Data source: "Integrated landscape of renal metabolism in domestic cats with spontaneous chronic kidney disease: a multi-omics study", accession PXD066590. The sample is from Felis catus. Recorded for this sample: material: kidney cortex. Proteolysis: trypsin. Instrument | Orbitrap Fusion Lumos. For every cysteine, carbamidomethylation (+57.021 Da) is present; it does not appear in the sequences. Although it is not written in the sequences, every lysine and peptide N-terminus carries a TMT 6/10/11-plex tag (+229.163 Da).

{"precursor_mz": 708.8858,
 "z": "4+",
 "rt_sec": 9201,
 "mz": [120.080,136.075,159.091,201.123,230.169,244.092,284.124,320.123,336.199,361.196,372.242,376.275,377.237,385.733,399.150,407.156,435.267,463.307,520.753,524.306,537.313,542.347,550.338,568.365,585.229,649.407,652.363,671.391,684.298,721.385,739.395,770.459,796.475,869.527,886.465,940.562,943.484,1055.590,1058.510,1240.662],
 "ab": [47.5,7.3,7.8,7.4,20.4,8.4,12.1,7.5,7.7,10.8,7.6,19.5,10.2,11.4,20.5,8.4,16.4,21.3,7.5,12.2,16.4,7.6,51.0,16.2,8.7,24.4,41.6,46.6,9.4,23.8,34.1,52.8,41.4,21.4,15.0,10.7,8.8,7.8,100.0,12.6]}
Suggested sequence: AIQEVVADGAGLPGEDWVFVSSK (high, 99%)
Elemental formula: C123[13C]8H204N28[15N]2O39
Error: +1.1 ppm
Intensity explained: 55%
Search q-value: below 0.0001
Protein: GDP-L-fucose synthase (GFUS, A0ABI7VUK0)
Position in protein: 28-50
Measured neutral mass: 2831.514 Da
Fragment assignments: imm(F) (120.080), imm(W) (159.091), intact tag (230.169), int. ADG (244.092), int. PGE (284.124), y1+ (376.275), int. PGED (399.150), y2+ (463.307), b3+ (542.347), y3+ (550.338), int. PGEDW (585.229), y4+ (649.407), b4+ (671.391), int. PGEDWV (684.298), b5+ (770.459), y5+ (796.475), b6+ (869.527), b7+ (940.562), b8+ (1055.590), b11+ (1240.662)